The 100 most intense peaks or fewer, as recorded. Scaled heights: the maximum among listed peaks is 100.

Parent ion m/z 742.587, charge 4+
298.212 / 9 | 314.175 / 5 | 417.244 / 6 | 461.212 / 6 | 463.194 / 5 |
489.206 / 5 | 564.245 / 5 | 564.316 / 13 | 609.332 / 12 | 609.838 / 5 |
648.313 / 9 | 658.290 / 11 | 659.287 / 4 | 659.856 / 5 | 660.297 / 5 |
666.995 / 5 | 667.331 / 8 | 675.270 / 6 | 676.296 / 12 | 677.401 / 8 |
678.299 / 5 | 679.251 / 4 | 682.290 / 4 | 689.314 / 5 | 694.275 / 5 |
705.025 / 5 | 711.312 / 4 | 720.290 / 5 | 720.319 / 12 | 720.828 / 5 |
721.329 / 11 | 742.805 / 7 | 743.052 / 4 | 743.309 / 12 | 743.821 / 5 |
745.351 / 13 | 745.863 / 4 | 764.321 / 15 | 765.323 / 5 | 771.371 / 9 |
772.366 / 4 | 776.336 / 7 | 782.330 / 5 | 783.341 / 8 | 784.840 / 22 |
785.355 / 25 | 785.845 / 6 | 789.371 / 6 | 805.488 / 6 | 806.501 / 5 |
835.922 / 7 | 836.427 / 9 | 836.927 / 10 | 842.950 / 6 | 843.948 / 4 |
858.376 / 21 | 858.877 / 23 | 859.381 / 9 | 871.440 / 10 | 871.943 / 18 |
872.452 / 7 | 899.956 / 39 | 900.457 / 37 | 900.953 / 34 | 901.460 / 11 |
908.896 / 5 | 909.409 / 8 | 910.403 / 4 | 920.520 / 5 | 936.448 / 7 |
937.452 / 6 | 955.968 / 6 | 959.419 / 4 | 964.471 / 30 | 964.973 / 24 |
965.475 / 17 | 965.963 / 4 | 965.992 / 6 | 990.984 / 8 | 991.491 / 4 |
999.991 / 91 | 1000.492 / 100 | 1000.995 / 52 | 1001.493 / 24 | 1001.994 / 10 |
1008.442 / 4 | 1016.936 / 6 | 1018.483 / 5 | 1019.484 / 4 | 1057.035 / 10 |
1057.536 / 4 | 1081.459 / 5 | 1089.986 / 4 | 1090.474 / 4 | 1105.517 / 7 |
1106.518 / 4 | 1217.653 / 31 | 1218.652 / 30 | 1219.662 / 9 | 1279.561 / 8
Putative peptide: [+27.9949]-STLMNTLFNTTFETEEASHHEAC[+71.0371]VR, 0.30
Observed mass: 2966.319 Da
What each peak is:
y5: 648.313
y12^2: 720.319
y13^2: 784.840
y14^2: 858.376
y15^2: 908.896
y16^2: 959.419
y18^2: 1089.986
y22^4: 660.297
b4: 461.212
b6: 676.296
b7: 789.371
b8: 936.448
y12-18^2: 711.312
y13-17^2: 776.336
y18-17^2: 1081.459
b6-18: 658.290
b7-18: 771.371
y12^2 iso1: 720.828
y14^2 iso1: 858.877
y14^2 iso2: 859.381
b8 iso1: 937.452

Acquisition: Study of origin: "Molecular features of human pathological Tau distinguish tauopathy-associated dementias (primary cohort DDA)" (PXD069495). The sample was prepared from Homo sapiens. Protein cleavage by trypsin. The peptides were measured on timsTOF Pro.